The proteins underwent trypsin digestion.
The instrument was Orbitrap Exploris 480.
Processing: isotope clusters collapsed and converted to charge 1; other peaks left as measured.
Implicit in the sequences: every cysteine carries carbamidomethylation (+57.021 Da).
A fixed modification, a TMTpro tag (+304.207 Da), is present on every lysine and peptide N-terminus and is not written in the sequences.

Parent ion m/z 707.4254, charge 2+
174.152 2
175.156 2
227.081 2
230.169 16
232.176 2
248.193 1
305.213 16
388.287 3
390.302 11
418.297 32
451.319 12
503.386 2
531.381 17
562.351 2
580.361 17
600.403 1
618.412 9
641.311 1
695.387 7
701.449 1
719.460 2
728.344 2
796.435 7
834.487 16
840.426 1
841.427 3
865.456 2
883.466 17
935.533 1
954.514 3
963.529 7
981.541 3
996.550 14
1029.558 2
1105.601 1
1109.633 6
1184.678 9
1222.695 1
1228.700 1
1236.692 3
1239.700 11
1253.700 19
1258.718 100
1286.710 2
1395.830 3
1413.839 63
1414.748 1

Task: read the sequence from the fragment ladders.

The precursor, m/z 707.4254 with charge state 2+, has neutral mass 1412.836 Da.

y ladder, read from the C-terminal end, beginning with water plus a proton (19.018):
y1 451.319: +432.301 = K(+304.21)
y2 580.361: +129.042 = E
y3 695.387: +115.026 = D
y4 796.435: +101.048 = T
y5 883.466: +87.031 = S
y6 996.550: +113.084 = L/I
Last y -> MH+ (whole peptide): 417.29 = L/I with the terminal +304.21

b series from the N-terminal end, starting value H+ (1.007):
b1 418.297: +417.290 = L/I with the terminal +304.21
b2 531.381: +113.084 = L/I
b3 618.412: +87.031 = S
b4 719.460: +101.048 = T
b5 834.487: +115.027 = D
b6 963.529: +129.042 = E
Final b -> MH+ less water: 432.30 = K(+304.21)

Match: LLSTDEK, calculated mass 1412.837 Da. The ladders do not distinguish L from I.

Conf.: 99%
What each peak is:
mz,ion
305.213,tag ion
390.302,a1
418.297,b1
451.319,y1
503.386,a2
531.381,b2
562.351,y2-H2O
580.361,y2
600.403,b3-H2O
618.412,b3
695.387,y3
701.449,b4-H2O
719.460,b4
796.435,y4
834.487,b5
865.456,y5-H2O
883.466,y5
935.533,a6
963.529,b6
996.550,y6
1413.839,precursor